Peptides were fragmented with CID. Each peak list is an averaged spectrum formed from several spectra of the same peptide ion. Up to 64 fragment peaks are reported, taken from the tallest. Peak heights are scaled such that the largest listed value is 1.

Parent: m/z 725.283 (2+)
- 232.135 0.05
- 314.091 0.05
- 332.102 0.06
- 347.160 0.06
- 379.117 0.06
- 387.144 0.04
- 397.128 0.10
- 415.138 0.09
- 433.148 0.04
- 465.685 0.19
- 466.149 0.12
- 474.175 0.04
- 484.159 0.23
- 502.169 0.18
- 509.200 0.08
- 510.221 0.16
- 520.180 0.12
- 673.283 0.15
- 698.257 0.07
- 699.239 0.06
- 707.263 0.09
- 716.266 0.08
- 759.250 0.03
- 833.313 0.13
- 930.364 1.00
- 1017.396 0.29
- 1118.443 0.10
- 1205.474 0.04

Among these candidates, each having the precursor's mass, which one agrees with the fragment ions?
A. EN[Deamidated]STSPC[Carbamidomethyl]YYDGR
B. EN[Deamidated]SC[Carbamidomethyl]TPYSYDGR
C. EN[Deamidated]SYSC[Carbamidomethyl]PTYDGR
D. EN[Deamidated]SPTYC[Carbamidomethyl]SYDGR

A, peptide EN[Deamidated]STSPC[Carbamidomethyl]YYDGR. Count of matched b and y ions: 14 for A, 6 for B, 6 for C and 6 for D.

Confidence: confident
Marked peaks: 232.135: y2, 314.091: b3-H2O, 332.102: b3, 347.160: y3, 415.138: b4-H2O, 433.148: b4, 465.685: y7 2+, 502.169: b5-H2O, 509.200: y8 2+, 510.221: y4, 520.180: b5, 673.283: y5, 699.239: int(PC[Carbamidomethyl]YYD), 716.266: prec-H2O 2+, 759.250: b7-H2O, 833.313: y6, 930.364: y7, 1017.396: y8, 1118.443: y9, 1205.474: y10